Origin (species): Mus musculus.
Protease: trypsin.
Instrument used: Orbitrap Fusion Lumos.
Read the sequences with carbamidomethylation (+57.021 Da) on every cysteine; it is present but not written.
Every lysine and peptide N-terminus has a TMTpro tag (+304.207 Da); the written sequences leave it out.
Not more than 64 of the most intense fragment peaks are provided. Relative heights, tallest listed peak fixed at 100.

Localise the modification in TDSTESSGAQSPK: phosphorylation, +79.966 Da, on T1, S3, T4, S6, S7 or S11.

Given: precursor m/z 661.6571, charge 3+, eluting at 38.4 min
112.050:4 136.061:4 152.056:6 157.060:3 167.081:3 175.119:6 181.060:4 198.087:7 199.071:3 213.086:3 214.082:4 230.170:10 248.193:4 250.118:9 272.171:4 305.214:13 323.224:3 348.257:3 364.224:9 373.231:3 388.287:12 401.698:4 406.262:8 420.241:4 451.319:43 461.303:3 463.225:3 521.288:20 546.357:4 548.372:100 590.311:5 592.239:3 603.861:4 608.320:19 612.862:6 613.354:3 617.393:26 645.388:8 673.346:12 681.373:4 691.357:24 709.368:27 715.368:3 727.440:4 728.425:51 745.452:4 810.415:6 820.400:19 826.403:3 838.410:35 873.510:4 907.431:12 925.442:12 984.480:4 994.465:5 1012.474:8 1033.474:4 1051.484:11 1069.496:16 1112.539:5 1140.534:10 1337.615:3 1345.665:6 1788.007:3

The site is S11, that is, TDSTESSGAQS(ph)PK. The observation of b7 at 1012.474, b8 at 1069.496 and b9 at 1140.534 is consistent with S11 and inconsistent with S7. Judged by b6 at 925.442, b8 at 1069.496 and b9 at 1140.534, the fit is to S11 and not to S6. The observation of b4 at 709.368, b5 at 838.410 and b8 at 1069.496 is consistent with S11 and inconsistent with T4.

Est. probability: 0.99
Peak labels: [(305.214, "tag ion"), (373.231, "y4-H3PO4++"), (406.262, "b1"), (451.319, "y1"), (521.288, "b2"), (548.372, "y2"), (590.311, "b3-H2O"), (608.320, "b3"), (617.393, "y3-H3PO4"), (681.373, "a4"), (691.357, "b4-H2O"), (709.368, "b4"), (715.368, "y3"), (745.452, "y4-H3PO4"), (810.415, "a5"), (820.400, "b5-H2O"), (826.403, "y4-NH3"), (838.410, "b5"), (873.510, "y6-H3PO4"), (907.431, "b6-H2O"), (925.442, "b6"), (984.480, "a7"), (994.465, "b7-H2O"), (1012.474, "b7"), (1051.484, "b8-H2O"), (1069.496, "b8"), (1112.539, "a9"), (1140.534, "b9"), (1337.615, "b11-H3PO4")]